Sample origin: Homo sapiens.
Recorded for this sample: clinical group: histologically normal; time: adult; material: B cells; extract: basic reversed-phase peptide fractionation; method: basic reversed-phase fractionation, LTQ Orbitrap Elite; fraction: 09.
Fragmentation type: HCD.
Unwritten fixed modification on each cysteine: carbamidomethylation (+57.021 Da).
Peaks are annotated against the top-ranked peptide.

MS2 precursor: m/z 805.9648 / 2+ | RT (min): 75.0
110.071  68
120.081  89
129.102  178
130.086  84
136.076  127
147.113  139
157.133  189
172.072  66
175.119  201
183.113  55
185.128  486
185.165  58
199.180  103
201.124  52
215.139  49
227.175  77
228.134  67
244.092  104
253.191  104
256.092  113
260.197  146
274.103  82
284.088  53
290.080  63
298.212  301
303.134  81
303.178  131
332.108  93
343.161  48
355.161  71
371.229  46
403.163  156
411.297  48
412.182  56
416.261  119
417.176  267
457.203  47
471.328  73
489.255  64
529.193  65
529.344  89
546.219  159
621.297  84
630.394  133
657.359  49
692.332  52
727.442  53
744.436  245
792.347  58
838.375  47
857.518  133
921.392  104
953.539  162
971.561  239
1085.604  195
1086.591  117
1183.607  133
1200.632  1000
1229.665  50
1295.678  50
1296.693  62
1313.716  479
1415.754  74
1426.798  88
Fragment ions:
175.119 → y1
303.178 → y2
416.261 → y3
529.344 → y4
630.394 → y5
744.436 → y6
857.518 → y7
971.561 → y8
1085.604 → y9
1200.632 → y10
1313.716 → y11
657.359 → y11++
1426.798 → y12
185.128 → b2
298.212 → b3
411.297 → b4
1183.607 → y10-NH3
1296.693 → y11-NH3
157.133 → a2
199.180 → internal IL-CO
215.139 → internal TL
227.175 → internal IL
228.134 → internal NL
343.161 → internal LN(deam)N
457.203 → internal LN(deam)NN
Putative IDs: {"IAILN(deam)NNLNTLIQR": "60%", "IAILNN(deam)NLNTLIQR": "40%"}
Source protein: HLA class II histocompatibility antigen, DP alpha 1 chain (HLA-DPA1, P20036)
Residues: 94-107
Measured neutral mass: 1609.915 Da